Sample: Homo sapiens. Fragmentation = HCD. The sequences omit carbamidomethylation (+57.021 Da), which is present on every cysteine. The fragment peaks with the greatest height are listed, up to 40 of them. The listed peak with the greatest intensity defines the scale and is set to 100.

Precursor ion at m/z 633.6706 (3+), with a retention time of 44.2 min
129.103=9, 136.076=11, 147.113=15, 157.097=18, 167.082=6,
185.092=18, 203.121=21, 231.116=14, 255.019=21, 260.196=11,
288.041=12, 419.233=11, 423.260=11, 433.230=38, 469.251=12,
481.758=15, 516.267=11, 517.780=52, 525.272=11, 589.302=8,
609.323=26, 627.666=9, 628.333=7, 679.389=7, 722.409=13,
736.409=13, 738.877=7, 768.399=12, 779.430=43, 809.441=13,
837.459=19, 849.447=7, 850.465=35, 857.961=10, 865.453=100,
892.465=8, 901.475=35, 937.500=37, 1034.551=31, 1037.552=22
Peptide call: PSQRPLGEPSAGLGEYLK, probability 99%
Modifications: none; Error: +0.1 ppm; Matched intensity: 83%; Measured neutral mass: 1897.990 Da; Stretches of unproven order: Q3-R4, P5-L6, G14-E15
Annotated peaks: 147.11 [y1], 260.20 [y2], 423.26 [y3], 609.32 [y5], 722.41 [y6], 779.43 [y7], 850.47 [y8], 937.50 [y9], 1034.55 [y10], 517.78 [y10²⁺], 857.96 [y16²⁺], 901.48 [y17²⁺], 185.09 [b2], 469.25 [b4], 679.39 [b6], 736.41 [b7], 865.45 [b8], 433.23 [b8²⁺], 481.76 [b9²⁺], 525.27 [b10²⁺], 589.30 [b12²⁺], 738.88 [b15²⁺], 129.10 [y1-H2O], 849.45 [y16-NH3²⁺], 892.47 [y17-H2O²⁺], 167.08 [b2-H2O], 516.27 [b10-H2O²⁺], 157.10 [a2], 837.46 [a8], 627.67 [precursor-H2O³⁺], 136.08 [immonium Y]